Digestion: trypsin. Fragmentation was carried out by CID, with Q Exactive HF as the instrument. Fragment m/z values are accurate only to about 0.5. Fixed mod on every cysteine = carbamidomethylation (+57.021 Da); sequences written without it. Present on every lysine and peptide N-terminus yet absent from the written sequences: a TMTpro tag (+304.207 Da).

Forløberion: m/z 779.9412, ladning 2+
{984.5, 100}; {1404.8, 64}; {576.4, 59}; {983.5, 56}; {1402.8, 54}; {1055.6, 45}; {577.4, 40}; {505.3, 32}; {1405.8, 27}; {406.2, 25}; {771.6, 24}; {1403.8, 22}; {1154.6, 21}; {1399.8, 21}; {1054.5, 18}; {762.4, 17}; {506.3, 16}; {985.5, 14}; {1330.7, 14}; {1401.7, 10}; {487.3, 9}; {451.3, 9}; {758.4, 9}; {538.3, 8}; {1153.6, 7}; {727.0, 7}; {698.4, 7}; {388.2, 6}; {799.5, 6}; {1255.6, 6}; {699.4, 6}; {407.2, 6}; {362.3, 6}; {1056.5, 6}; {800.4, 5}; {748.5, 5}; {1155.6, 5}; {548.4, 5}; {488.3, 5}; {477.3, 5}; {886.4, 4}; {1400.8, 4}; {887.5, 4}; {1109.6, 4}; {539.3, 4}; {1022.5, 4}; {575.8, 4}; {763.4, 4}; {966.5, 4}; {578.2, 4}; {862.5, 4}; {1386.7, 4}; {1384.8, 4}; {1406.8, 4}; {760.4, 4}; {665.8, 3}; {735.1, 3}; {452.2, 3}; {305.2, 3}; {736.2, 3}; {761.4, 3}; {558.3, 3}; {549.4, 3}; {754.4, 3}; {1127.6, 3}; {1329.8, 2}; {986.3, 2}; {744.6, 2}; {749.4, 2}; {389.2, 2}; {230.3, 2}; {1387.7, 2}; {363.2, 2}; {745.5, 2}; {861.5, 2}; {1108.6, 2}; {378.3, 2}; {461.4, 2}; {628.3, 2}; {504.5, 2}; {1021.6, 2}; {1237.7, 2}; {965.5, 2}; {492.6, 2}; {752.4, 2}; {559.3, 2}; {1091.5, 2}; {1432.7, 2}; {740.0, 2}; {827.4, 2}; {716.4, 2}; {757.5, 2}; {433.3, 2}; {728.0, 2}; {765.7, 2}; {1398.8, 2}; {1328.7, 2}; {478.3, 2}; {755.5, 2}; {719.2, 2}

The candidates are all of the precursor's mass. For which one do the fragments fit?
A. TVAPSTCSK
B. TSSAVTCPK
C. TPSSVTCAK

Candidate A.

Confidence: 99%
Interpreted peaks:
- 378.3: a(1)
- 406.2: b(1)
- 407.2: b(1) isotope
- 451.3: y(1)
- 452.2: y(1) isotope
- 477.3: a(2)
- 487.3: b(2)-H2O
- 505.3: b(2)
- 538.3: y(2)
- 548.4: a(3)
- 558.3: b(3)-H2O
- 576.4: b(3)
- 698.4: y(3)
- 760.4: b(5)
- 799.5: y(4)
- 861.5: b(6)
- 886.4: y(5)
- 965.5: y(6)-H2O
- 966.5: y(6)-NH3
- 983.5: y(6)
- 1021.6: b(7)
- 1054.5: y(7)
- 1108.6: b(8)
- 1153.6: y(8)